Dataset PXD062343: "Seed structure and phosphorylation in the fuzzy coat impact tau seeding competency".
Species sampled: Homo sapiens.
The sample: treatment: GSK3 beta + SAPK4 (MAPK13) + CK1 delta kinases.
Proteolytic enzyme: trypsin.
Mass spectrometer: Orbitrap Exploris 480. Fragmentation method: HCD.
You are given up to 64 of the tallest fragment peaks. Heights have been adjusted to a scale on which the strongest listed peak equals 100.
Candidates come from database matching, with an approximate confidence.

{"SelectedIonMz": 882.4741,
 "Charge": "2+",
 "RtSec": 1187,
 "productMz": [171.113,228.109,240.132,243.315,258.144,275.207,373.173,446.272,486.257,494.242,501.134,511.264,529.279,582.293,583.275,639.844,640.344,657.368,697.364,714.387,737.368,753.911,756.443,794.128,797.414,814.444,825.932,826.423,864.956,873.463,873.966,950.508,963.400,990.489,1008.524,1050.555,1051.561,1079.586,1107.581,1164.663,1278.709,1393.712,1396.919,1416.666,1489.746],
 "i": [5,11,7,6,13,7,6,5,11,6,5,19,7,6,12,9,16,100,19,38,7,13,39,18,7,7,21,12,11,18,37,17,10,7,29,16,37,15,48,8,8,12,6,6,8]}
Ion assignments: 275.207 is y2 +KK; 446.272 is y4 +GN; 657.368 is y7 +PGG; 756.443 is y8 +V; 950.508 is y9 +H(cam); 1051.561 is y10 +T; 1164.663 is y11 +I; 1278.709 is y12 +N; 639.844 is y12(2+); 1393.712 is y13 +D; 697.364 is y13(2+); 753.911 is y14(2+) +L; 797.414 is y15(2+) +S; 825.932 is y16(2+) +G; 171.113 is b2 +IG; 258.144 is b3 +S; 486.257 is b5 +LD; 814.444 is b8 +NIT; 1008.524 is b9 +H(cam); 1107.581 is b10 +V; 1489.746 is b15; 640.344 is y7-NH3; 240.132 is b3-H2O; 582.293 is b6-H2O; 583.275 is b6-NH3; 990.489 is b9-H2O; 1079.586 is a10; 873.463 is precursor-H2O(2+); 873.966 is precursor-NH3(2+); 373.173 is int GSLD; 511.264 is int PGGGNK
Putative peptide: IGSLDNITH(cam)VPGGGNKK
Certainty: probable, 90%
Molecular formula: C75H126N24O25
Calculated mass: 1762.9326 Da
Explained intensity: 78%
Backbone bonds with an ion: 12 of 16
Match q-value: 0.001
Protein: Microtubule-associated protein tau (MAPT, P10636)
Location: 671-687
Organism: Homo sapiens
Residues the ladder does not order: P11-G13, G14-N15